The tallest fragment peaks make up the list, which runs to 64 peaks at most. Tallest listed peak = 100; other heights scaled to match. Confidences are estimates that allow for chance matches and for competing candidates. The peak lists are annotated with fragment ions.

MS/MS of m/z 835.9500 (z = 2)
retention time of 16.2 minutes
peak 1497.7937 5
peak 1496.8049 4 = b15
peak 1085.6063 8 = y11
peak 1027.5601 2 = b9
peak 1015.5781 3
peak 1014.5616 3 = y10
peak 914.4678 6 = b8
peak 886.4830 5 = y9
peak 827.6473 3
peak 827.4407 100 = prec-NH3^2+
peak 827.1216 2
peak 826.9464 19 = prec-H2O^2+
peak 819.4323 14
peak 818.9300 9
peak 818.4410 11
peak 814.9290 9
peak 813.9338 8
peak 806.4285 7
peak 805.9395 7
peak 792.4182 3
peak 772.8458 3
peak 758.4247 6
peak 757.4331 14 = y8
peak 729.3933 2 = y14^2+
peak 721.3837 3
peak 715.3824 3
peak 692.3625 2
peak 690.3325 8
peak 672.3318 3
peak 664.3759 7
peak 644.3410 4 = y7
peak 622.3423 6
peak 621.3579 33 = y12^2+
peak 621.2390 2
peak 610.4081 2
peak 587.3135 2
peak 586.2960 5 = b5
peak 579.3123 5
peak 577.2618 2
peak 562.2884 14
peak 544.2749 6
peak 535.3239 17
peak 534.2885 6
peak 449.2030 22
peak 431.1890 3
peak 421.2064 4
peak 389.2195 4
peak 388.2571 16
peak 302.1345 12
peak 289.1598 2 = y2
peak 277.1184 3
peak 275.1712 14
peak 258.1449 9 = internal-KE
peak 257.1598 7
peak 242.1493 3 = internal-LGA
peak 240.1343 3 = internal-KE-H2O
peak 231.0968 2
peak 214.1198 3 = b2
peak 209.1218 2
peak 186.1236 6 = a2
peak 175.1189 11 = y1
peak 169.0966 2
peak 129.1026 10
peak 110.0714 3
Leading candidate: NVTDRAKELGAGAVNR
Confidence: very strong
Not ruled out: none close
Modified residues: none | Chemical formula: C68H119N25O24 | Mass error: -0.3 ppm | Matched intensity: 46% | Bonds covered: 9 of 15 | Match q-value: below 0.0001 | Species: Akkermansia muciniphila | Order taken from the database: N1-V2, T3-D4, G10-V14

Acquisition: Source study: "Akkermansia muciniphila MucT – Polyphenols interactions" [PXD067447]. Source species: Akkermansia muciniphila ATCC BAA-835. Proteolysis was carried out with trypsin. Run on Orbitrap Exploris 480, fragmented with HCD.